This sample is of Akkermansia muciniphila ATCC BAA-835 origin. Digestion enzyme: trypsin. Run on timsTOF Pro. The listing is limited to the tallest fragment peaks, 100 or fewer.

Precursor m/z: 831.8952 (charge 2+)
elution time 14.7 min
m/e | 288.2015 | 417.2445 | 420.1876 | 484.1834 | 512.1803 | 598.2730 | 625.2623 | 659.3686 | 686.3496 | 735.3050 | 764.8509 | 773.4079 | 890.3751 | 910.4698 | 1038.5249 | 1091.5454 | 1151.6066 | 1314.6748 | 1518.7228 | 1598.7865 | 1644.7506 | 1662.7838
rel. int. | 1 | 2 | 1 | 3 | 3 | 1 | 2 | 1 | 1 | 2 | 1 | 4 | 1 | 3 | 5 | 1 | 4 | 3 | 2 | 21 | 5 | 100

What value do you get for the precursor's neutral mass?
With 1.00728 as the proton mass, (m/z − 1.00728) × 2 = 1661.776 Da.

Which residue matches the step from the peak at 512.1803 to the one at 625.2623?
gap=113.0820; residue=leucine or isoleucine (L/I); residue mass=113.0841

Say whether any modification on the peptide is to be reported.
Yes. Mods: oxidation on M3.

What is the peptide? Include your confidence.
1. SGM[Oxidation]GYLGAHNLEELR: 99%

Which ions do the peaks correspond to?
288.2015 is y2; 417.2445 is y3; 484.1834 is a5; 512.1803 is b5; 625.2623 is b6; 659.3686 is y5; 686.3496 is y12++; 735.3050 is b8-H2O; 773.4079 is y6; 890.3751 is b9; 910.4698 is y7; 1038.5249 is y9; 1151.6066 is y10; 1314.6748 is y11; 1518.7228 is y13; 1662.7838 is p

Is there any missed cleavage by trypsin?
The peptide contains none.

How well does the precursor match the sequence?
The mass error is -4.4 ppm, as the calculated m/z is 831.8989.

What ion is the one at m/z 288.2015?
m/z: 288.2015 | Ion: y2 | Description: the last 2 residues (LR), charge 1+